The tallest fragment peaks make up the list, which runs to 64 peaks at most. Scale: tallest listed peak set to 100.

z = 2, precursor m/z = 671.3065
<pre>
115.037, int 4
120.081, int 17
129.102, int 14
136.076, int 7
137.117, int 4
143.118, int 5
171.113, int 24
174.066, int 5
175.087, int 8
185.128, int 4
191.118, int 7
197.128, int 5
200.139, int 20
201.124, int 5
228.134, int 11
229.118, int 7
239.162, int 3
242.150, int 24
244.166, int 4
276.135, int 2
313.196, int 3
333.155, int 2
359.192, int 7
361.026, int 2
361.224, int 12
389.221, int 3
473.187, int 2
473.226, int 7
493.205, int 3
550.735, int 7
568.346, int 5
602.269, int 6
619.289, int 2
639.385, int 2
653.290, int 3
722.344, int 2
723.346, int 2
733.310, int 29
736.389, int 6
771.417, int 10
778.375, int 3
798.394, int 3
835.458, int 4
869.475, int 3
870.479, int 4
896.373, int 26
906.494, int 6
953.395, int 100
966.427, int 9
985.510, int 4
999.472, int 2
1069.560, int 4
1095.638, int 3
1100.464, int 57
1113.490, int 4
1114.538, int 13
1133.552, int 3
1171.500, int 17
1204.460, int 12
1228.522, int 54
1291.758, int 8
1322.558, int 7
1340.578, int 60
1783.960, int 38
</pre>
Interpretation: IGAFGYMEC(cam)SAK(+8) [0.99]
PTMs: carbamidomethylation on C9 and a heavy SILAC label on K12 | Chemical formula: C52[13C]6H88N12[15N]2O18S2 | Calculated mass: 1340.5984 Da | Mass error: +0.0 ppm | Backbone bonds with an ion: 9 of 11 | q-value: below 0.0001 | Neutral mass: 1340.598 Da | Order not shown by the fragments: S10-K12
Ions assigned:
120.081: immonium F
136.076: immonium Y
137.117: y1-18
143.118: a2
171.113: b2
242.150: b3
276.135: int GAF
313.196: y3
333.155: int GAFG
361.224: a4
389.221: b4
473.226: y4
550.735: y9^2
602.269: y5
733.310: y6
896.373: y7
953.395: y8
1100.464: y9
1171.500: y10
1228.522: y11

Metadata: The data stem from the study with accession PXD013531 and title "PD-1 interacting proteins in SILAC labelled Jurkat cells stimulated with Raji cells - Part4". The biological source of the sample is Homo sapiens. Experimental condition: strain: Jurkat T cells with heavy-labelled Raji B cells; material: PD-1-OST affinity-purified complexes from cell lysate; extract: Strep-Tactin affinity purification. The digestion used trypsin. The peptides were measured on Orbitrap Fusion Lumos. These are deconvoluted peaks, so an ion of higher charge, the precursor included, can appear at its 1+ m/z.